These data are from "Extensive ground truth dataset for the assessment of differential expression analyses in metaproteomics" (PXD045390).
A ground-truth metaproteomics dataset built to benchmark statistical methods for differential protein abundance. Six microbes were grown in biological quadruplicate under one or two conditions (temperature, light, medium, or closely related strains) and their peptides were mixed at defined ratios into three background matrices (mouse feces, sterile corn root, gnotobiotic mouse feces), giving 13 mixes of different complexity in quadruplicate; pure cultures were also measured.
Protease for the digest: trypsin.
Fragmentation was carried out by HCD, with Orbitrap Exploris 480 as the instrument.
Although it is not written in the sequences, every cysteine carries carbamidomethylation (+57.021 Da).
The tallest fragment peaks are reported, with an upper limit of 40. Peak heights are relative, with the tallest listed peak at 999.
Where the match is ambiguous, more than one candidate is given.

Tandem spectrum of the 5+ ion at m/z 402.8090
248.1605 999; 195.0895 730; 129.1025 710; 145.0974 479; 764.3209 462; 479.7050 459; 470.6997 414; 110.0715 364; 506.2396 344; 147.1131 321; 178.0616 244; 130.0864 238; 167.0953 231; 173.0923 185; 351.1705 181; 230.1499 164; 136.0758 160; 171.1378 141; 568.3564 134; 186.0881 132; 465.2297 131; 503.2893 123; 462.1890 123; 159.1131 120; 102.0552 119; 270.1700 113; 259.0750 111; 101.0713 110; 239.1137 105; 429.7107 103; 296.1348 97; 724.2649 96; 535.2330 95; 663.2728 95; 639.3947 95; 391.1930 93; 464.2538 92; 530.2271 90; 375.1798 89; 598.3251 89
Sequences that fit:
- TATAERDPYAASHAPRPAK (90%)
Modifications: none
Formula: C86H136N28O28
Explained intensity: 33%
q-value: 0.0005
Interpreted peaks: imm. E at 102.06; imm. H at 110.07; y1-H2O at 129.10; y1-NH3 at 130.09; imm. Y at 136.08; a2 at 145.10; y1 at 147.11; b2 at 173.09; internal ASH at 296.13; y10 2+ at 503.29; y5 at 568.36; y6 at 639.39